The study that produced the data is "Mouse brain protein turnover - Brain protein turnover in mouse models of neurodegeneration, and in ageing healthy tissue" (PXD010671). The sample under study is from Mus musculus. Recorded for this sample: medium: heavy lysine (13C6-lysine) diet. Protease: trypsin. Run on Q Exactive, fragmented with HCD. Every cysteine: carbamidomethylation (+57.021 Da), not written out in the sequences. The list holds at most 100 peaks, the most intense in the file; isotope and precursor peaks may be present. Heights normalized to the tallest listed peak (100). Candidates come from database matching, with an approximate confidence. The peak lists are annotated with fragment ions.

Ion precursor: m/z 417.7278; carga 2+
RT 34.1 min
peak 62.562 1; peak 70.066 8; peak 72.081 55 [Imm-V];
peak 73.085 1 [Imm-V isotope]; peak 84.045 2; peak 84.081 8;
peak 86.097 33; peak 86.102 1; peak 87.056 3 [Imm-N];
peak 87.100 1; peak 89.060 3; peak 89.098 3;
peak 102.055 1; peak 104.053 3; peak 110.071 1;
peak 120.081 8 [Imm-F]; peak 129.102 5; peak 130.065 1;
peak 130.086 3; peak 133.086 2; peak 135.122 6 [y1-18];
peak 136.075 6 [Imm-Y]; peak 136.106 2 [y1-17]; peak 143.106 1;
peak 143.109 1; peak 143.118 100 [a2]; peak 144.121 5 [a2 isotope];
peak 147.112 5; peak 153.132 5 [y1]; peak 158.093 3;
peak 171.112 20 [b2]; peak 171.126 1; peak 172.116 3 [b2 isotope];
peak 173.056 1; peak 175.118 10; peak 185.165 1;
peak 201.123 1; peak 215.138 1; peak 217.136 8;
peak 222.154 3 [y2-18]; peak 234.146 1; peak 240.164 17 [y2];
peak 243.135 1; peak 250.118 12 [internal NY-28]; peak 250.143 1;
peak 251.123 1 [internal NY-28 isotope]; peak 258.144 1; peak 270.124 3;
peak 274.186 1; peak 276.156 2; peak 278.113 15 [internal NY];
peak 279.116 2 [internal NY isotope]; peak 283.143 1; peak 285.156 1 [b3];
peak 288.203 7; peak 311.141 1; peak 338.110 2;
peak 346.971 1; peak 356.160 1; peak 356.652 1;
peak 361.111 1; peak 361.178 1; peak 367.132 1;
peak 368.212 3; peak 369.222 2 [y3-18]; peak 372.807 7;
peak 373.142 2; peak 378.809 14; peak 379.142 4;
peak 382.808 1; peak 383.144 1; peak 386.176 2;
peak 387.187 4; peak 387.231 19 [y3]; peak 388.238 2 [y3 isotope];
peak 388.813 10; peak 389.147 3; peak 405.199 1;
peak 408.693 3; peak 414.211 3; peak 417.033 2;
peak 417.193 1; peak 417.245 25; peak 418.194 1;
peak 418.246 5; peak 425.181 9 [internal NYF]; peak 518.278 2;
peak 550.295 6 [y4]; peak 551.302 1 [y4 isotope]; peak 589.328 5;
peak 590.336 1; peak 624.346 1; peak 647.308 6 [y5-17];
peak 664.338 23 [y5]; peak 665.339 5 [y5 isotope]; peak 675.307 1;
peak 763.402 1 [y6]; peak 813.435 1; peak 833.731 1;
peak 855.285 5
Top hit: AVNYFSK[Label:13C(6)] [99%]
Elemental formula: C33[13C]6H57N9O11
Precursor error: +3.8 ppm
Share of listed intensity explained: 58%
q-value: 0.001
Order not shown by the fragments: none